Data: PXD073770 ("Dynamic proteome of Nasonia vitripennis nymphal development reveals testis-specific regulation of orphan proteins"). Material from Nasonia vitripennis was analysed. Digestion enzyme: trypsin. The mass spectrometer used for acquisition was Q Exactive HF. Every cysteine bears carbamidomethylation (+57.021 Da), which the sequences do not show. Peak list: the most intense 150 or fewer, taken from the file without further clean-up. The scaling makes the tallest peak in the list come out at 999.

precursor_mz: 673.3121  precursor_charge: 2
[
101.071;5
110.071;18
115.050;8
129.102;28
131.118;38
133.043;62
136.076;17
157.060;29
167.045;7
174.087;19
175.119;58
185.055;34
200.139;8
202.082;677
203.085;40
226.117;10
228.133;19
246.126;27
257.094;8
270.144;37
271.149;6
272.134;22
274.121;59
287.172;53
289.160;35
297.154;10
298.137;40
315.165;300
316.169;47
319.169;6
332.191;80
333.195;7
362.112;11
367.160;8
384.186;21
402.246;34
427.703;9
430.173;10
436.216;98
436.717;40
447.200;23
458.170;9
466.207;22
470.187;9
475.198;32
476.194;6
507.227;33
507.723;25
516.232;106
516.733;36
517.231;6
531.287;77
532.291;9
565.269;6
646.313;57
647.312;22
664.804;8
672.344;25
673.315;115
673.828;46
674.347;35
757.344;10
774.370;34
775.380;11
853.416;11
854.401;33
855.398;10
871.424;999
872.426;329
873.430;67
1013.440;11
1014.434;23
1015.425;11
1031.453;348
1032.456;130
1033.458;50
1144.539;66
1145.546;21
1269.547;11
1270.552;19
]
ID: SNICPQDEINR
Conf.: high, 99%
PTMs: only the fixed ones | Theoretical neutral mass: 1344.6092 Da | Intensity explained: 87% | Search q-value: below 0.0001
Assigned peaks: 871.42 y7, 202.08 b2, 1031.45 y8, 872.43 y7 isotope, 315.17 b3, 1032.46 y8 isotope, 516.23 y8²⁺, 436.22 y7²⁺, 531.29 y4, 873.43 y7 2nd isotope, 1144.54 y9, 133.04 immonium C(cam), 274.12 IC internal, 175.12 y1, 646.31 y5, 287.17 a3, 1033.46 y8 2nd isotope, 316.17 b3 isotope, 298.14 b3-NH3, 436.72 y7²⁺ isotope, 203.09 b2 isotope, 516.73 y8²⁺ isotope, 289.16 y2, 185.06 b2-NH3, 774.37 y6, 402.25 y3, 854.40 y7-NH3, 507.23 y8-H2O²⁺, 475.20 b4, 246.13 IC-CO internal, 447.20 a4, 1014.43 y8-NH3, 647.31 y5 isotope, 272.13 y2-NH3, 1145.55 y9 isotope, 228.13 NI internal, 174.09 a2, 1013.44 y8-H2O, 775.38 y6 isotope, 853.42 y7-H2O, 757.34 y6-NH3, 855.40 y7-NH3 isotope, 226.12 PQ internal, 297.15 b3-H2O, 470.19 PQDE internal, 532.29 y4 isotope, 427.70 y7-NH3²⁺, 458.17 b4-NH3, 200.14 NI-CO internal, 517.23 y8²⁺ 2nd isotope, 271.15 y2-H2O, 101.07 immonium Q